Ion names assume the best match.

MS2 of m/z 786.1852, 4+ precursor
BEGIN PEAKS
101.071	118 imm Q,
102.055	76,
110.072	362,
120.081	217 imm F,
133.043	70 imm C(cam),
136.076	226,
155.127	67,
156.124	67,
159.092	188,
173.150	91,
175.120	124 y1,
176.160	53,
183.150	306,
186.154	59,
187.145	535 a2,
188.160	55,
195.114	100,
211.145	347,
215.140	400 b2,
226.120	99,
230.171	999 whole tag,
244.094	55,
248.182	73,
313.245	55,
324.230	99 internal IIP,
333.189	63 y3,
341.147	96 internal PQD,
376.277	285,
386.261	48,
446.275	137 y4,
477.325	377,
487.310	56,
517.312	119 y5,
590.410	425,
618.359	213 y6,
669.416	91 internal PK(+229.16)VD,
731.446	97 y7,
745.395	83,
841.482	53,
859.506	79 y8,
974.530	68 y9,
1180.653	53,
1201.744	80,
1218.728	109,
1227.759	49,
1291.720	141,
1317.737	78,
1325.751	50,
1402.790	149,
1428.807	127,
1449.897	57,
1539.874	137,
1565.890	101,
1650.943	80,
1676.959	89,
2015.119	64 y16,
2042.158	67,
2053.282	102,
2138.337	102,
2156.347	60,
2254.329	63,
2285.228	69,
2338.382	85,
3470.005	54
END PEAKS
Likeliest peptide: TIIPLISQC(+57.02)TPK(+229.16)VDFPQDQLTALTGR
Assignment confidence: 0.90
Modified residues: carbamidomethylation on C9 and a TMT 6/10/11-plex tag on K12
Calculated monoisotopic mass: 3140.7107 Da
Share of listed intensity explained: 39%
Cleavages seen: 10 of 25
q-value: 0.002
From protein: Malate dehydrogenase, mitochondrial (MDH2, P40926)
Location: 204-229
Organism: Homo sapiens
Observed mass: 3140.712 Da

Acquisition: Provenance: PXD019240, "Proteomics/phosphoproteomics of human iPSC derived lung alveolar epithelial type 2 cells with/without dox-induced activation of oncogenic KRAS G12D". The analysed material came from Homo sapiens. The sample: strain: iPSC line with NKX2-1 GFP and SFTPC tdTomato reporters; material: iPSC-derived alveolar epithelial type 2 cells; genotype: doxycycline-inducible KRAS G12D in AAVS1; extract: whole proteome; tmt mix: doxycycline vs vehicle. Enzyme used for proteolysis: trypsin. Instrument: Q Exactive HF-X. The peak lists were processed by MaxQuant, which moves fragments of known charge to their 1+ m/z.